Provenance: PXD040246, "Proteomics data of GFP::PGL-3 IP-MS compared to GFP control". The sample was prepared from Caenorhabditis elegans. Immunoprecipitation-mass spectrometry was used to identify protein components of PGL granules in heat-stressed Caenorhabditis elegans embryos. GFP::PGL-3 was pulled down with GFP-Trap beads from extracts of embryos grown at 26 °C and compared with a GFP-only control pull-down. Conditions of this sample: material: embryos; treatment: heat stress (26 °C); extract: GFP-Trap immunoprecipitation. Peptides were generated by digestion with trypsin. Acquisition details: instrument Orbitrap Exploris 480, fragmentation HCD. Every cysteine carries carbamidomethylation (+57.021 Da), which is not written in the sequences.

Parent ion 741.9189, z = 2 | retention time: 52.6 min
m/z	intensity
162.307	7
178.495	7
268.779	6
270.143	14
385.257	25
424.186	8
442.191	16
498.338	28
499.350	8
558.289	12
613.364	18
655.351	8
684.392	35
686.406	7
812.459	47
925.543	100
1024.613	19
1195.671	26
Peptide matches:
  SSLGNVLQADLPIR, probability 0.99
Mods: none; Formula: C64H111N19O21; Monoisotopic mass: 1481.8202 Da; Mass error: +2.1 ppm; Matched intensity: 78%; Cleavages seen: 7 of 13; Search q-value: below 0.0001; Protein match: Nonsense-mediated mRNA decay factor SMG8 (smg-8, O62301); Neutral mass: 1481.823 Da; Order taken from the database: S1-L3, G4-N5, Q8-A9, P12-R14
Peak identities: b3-H2O = 270.143; y3 = 385.257; b5-NH3 = 442.191; y4 = 498.338; b6 = 558.289; y5 = 613.364; y7 = 812.459; y8 = 925.543; y9 = 1024.613; y11 = 1195.671